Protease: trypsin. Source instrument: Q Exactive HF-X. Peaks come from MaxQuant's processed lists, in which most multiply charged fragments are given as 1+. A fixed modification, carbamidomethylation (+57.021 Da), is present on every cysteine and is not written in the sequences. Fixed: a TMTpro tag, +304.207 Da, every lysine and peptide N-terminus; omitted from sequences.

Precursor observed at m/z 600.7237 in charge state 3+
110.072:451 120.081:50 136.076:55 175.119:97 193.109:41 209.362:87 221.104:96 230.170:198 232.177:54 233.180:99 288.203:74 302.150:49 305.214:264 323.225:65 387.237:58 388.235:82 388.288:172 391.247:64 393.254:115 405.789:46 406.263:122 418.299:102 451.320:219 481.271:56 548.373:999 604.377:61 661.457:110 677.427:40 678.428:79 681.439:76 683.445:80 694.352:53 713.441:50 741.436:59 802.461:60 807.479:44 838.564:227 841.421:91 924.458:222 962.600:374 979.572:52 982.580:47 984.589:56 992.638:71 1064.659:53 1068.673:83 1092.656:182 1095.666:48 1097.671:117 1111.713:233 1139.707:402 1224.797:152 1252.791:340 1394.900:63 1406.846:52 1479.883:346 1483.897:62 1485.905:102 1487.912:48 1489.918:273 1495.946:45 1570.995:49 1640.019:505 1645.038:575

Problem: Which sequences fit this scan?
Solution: TKPGFLPK, probability 99%

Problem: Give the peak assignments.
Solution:
| m/z | ion |
|---|---|
| 548.37 | y2 |
| 1139.71 | b5 |
| 962.60 | y6 |
| 1252.79 | b6 |
| 305.21 | intact tag |
| 1111.71 | a5 |
| 838.56 | b2 |
| 451.32 | y1 |
| 1224.80 | a6 |
| 406.26 | b1 |
| 661.46 | y3 |
| 992.64 | b4 |
| 1394.90 | y7 |
| 120.08 | F immonium |
| 302.15 | internal PGF |

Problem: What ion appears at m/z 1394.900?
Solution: m/z 1394.900 corresponds to y7, i.e. the last 7 residues (KPGFLPK), charge 1+.

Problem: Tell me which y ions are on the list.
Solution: y1, y2, y3, y6 and y7.

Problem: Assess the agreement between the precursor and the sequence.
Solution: Expected m/z 600.7236; deviation +0.1 ppm.